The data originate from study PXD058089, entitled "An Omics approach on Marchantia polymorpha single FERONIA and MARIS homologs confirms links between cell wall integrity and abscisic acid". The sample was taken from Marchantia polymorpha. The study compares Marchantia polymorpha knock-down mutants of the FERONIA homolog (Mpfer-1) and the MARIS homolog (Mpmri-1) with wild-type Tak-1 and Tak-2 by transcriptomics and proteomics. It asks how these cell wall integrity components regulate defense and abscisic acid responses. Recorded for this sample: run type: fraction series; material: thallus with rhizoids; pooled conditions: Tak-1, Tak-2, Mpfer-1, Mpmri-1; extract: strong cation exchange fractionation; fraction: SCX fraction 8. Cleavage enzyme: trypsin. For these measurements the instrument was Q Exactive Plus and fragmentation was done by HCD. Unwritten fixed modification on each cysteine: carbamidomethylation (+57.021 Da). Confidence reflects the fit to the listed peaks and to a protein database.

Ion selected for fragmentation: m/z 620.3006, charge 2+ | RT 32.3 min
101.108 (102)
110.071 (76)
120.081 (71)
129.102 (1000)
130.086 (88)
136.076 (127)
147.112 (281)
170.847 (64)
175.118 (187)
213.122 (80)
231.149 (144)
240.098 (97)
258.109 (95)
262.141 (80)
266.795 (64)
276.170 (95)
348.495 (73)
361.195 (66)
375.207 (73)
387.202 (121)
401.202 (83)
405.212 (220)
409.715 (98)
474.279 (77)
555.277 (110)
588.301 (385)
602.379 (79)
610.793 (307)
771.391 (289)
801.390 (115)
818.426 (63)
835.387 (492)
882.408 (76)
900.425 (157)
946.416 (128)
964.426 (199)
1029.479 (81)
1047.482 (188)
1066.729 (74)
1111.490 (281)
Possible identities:
#1 KFEPSEM(+15.99)IDK, near certain, 99%
Formula: C54H86N12O19S
Calculated mass: 1238.5853 Da
Error: +1.1 ppm
Explained intensity: 61%
Bond coverage: 5 of 9
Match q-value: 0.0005
From protein: Alpha-1,4 glucan phosphorylase (AXG93_4145s1050, A0A176WM91)
Location: 483-492
Residues the ladder does not order: P4-I8
Peak assignments:
- 147.112: y(1)
- 262.141: y(2)
- 835.387: y(7)
- 964.426: y(8)
- 1111.490: y(9)
- 276.170: b(2)
- 405.212: b(3)
- 129.102: y(1)-H2O
- 130.086: y(1)-NH3
- 771.391: y(7)-CH4SO
- 900.425: y(8)-CH4SO
- 946.416: y(8)-H2O
- 387.202: b(3)-H2O
- 101.108: a(1)
- 588.301: prec-CH4SO++
- 120.081: Imm-F